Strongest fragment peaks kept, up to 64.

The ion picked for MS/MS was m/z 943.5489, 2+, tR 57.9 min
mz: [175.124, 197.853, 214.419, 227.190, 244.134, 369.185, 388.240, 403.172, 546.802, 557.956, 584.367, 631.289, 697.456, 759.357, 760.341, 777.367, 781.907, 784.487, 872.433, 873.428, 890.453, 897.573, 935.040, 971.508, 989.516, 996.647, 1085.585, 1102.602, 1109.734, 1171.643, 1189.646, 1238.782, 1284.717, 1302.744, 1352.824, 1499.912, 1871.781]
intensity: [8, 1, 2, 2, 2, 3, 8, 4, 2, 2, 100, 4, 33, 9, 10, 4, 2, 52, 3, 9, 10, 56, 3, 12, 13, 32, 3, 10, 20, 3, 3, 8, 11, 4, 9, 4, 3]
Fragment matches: b9 = 989.516, b9-H2O = 971.508, b12-H2O = 1284.717, b10 = 1102.602, b8 = 890.453, b7-NH3 = 760.341, y12 = 1352.824, b8-NH3 = 873.428, b7-H2O = 759.357, b7 = 777.367, b12 = 1302.744, y13 = 1499.912, b10-NH3 = 1085.585, b11 = 1189.646, b11-H2O = 1171.643, p-NH3++ = 935.040, b8-H2O = 872.433
Candidate: EGLSFN[Deamidated]KLVLSLPVNVR (99%)
Modifications: deamidation on N6
Formula: C86H144N22O25
Calculated mass: 1885.0673 Da
Error: +8.5 ppm
Share of listed intensity explained: 26%
Bonds covered: 8 of 16
Protein: DBH-like monooxygenase protein 1 (MOXD1, Q6UVY6)
Species: Homo sapiens
Observed mass: 1885.083 Da

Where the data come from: The sample under study is from Homo sapiens. Protease used: trypsin. Fragmentation by HCD.